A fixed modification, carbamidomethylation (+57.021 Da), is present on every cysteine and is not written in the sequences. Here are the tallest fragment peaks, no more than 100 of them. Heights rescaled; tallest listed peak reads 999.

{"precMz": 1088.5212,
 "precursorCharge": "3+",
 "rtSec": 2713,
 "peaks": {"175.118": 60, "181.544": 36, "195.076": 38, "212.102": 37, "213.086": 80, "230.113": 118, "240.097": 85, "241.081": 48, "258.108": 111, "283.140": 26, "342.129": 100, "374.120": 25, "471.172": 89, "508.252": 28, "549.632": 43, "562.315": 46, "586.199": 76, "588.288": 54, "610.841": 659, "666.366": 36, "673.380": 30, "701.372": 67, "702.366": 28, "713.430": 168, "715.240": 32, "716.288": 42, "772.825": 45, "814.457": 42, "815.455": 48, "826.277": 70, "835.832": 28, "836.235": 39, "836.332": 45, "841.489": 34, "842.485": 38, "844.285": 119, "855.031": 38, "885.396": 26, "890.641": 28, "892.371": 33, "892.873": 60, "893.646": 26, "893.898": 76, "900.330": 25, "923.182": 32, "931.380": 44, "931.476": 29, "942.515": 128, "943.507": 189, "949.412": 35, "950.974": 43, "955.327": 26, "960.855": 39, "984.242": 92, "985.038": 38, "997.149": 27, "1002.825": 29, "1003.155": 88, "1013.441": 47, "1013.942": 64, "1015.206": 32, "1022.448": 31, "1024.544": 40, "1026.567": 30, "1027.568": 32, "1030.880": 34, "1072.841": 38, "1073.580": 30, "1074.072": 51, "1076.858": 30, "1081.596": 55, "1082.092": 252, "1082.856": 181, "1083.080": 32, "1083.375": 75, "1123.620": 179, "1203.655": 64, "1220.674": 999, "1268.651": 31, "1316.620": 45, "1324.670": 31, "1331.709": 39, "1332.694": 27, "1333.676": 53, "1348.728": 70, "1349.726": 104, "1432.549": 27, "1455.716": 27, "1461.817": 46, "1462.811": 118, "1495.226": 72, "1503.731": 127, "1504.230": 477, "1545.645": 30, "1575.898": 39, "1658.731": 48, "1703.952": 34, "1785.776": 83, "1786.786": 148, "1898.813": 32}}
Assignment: QEPDEEDEEPPHQQLLQ[+0.9840]PPGQQPSQLLR
Est. probability: 0.75
Close rivals: QEPDEEDEEPPHQQ[+0.9840]LLQPPGQQPSQLLR (prob. 0.20)
Positional isomers that this scan does not fully resolve.
From protein: Transcription factor SOX-11 (SOX11, P35716); Position in protein: 241-268; Species: Homo sapiens; Measured neutral mass: 3262.542 Da
Fragment annotation (best match): y1 at 175.12, int PD at 213.09, a2 at 230.11, b2-H2O at 240.10, b2-NH3 at 241.08, b2 at 258.11, int PGQ at 283.14, int EPD at 342.13, int DEE at 374.12, int EPDE at 471.17, int PPGQQ at 508.25, y10^2+ at 562.32, int PDEED at 586.20, int PPHQQ at 588.29, y11^2+ at 610.84, y12-H2O^2+ at 666.37, int PPHQQL at 701.37, y6 at 713.43, int PDEEDE at 715.24, b7-NH3 at 826.28, b14-H2O^2+ at 835.83, b14-NH3^2+ at 836.33, y7 at 841.49, b15-H2O^2+ at 892.37, b15-NH3^2+ at 892.87, b16-NH3^2+ at 949.41, b8-NH3 at 955.33, y17^2+ at 985.04, y26^3+ at 1002.83, y26^3+ iso1 at 1003.16, b17-H2O^2+ at 1013.44, b17-NH3^2+ at 1013.94, b17^2+ at 1022.45, y18-H2O^2+ at 1024.54, y9 at 1026.57, y9 iso1 at 1027.57, y19-NH3^2+ at 1073.58, y19-NH3^2+ iso1 at 1074.07, y19^2+ at 1082.09, precursor-NH3^3+ at 1082.86, b9-H2O at 1083.38, y10 at 1123.62, y11-NH3 at 1203.66, y11 at 1220.67, y22^2+ at 1268.65, y23-NH3^2+ at 1324.67, y12-H2O at 1331.71, y12-NH3 at 1332.69, y12 at 1349.73, b12 at 1432.55, y13 at 1462.81, y26-NH3^2+ at 1495.23, y26^2+ at 1503.73, y14 at 1575.90, y15 at 1703.95

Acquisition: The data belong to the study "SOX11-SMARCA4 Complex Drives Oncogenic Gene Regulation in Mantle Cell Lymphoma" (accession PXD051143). The sample comes from Homo sapiens. Protease: trypsin. Instrument: Orbitrap Fusion Lumos; fragmentation: HCD.